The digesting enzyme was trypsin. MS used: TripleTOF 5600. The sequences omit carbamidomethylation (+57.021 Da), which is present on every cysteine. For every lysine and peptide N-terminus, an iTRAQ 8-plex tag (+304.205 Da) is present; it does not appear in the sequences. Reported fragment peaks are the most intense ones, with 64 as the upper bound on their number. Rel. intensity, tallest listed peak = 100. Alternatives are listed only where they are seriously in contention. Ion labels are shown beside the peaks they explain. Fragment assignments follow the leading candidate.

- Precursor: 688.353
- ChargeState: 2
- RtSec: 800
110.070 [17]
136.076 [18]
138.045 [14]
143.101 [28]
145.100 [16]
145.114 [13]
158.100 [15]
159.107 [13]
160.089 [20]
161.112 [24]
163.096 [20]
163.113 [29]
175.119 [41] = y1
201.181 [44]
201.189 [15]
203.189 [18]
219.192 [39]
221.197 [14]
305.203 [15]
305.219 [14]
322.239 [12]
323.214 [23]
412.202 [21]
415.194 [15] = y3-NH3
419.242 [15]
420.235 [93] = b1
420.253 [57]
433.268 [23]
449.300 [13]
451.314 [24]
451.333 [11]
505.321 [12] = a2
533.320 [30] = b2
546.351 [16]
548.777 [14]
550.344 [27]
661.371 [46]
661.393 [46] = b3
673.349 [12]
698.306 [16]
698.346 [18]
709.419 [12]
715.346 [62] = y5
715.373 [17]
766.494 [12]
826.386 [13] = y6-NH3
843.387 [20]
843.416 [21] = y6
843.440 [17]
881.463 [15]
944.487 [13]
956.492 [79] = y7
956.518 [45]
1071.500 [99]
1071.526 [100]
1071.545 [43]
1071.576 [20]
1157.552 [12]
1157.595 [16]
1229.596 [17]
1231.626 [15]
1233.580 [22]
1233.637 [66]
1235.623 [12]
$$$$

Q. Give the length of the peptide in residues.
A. Its length is 8 residues.

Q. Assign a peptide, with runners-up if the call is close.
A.
#1 DIQPWQER: fairly high

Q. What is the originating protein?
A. Photosystem II D2 protein (DS421_19g655850, A0A6B9V8M8), residues 596 to 603; it is shared, with other genes numbering 4.

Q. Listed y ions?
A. y1, y5, y6 and y7.

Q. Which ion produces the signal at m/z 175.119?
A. The peak at m/z 175.119 comes from y1, that is, the last residue (R), charge 1+.